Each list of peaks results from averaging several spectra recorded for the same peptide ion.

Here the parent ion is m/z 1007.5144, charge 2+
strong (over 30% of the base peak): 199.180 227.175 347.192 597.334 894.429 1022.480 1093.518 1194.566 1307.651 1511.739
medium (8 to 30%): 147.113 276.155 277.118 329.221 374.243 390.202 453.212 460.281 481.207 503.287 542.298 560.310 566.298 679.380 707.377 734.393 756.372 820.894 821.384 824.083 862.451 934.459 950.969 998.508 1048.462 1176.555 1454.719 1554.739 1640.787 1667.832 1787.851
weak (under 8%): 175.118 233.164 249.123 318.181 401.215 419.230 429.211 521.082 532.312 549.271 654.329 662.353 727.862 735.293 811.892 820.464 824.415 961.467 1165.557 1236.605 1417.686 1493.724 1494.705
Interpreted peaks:
  147.113 y1
  276.155 y2
  347.192 y3
  597.334 y5
  734.393 y6
  862.451 y7
  1022.480 y8
  1093.518 y9
  1194.566 y10
  1307.651 y11
  654.329 y11(2+)
  1454.719 y12
  727.862 y12(2+)
  1511.739 y13
  756.372 y13(2+)
  1640.787 y14
  820.894 y14(2+)
  1787.851 y15
  894.429 y15(2+)
  950.969 y16(2+)
  227.175 b2
  374.243 b3
  503.287 b4
  560.310 b5
  707.377 b6
  820.464 b7
  1417.686 b12
  1554.739 b13
  1667.832 b14
  934.459 b16(2+)
  1176.555 y10-H2O
  1493.724 y13-H2O
  1494.705 y13-NH3
  811.892 y14-H2O(2+)
  542.298 b5-H2O
  199.180 a2
  532.312 a5
  679.380 a6
  998.508 precursor-H2O(2+)
  249.123 internal-FE-CO
  277.118 internal-FE
  318.181 internal-GFI
  390.202 internal-LFE
  419.230 internal-GFIT
  481.207 internal-FEGF
  821.384 y14(2+) isotope
Proposed peptide: ILFEGFITAC[+57.0215]QHHIAEK (0.99)
Mods: carbamidomethylation on C10 | Chemical formula: C92H140N24O25S | Calculated mass: 2013.0142 Da | Bonds covered: 16 of 16 | Protein's organism: Escherichia coli | Residues whose order the peaks leave open: none

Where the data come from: Species of origin: Escherichia coli. The spectra were recorded with HCD fragmentation.